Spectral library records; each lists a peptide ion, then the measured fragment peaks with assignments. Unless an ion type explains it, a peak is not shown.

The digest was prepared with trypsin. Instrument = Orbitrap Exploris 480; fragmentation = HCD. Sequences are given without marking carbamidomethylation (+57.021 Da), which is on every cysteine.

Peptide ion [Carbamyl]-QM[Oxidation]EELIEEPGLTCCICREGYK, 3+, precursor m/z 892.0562
129.1021,1439 (y1-H2O)
130.0864,820 (y1-NH3)
133.0430,1672 (Imm-C(cam))
144.0771,1135 (a1)
147.1128,1872 (y1)
172.0715,2612 (b1)
302.0802,2578 (b2-NH3)
319.1068,1669 (b2)
367.1984,890 (y3)
372.1758,1258 (int. EEL)
406.1271,1863 (int. M[Oxidation]EE)
431.1220,3259 (b3-NH3)
448.1488,814 (b3)
519.2126,971 (int. M[Oxidation]EEL)
560.1644,2232 (b4-NH3)
577.1915,1598 (b4)
798.8581,937 (y13-NH3++)
807.3649,6972 (y13++)
807.8663,9999 (y13++ isotope)
862.8839,1456 (y14-H2O++)
927.8990,1327 (y15-NH3++)
936.4061,2197 (y15++)
936.9063,3508 (y15++ isotope)
992.9456,2268 (y16++)
993.4515,4370 (y16++ isotope)
1085.4857,818 (y8)
1245.5085,1244 (y9)
1346.5654,1656 (y10)
1347.5641,1805 (y10 isotope)
1613.7251,2810 (y13)
1614.7236,4304 (y13 isotope)
Chance of being right: 85%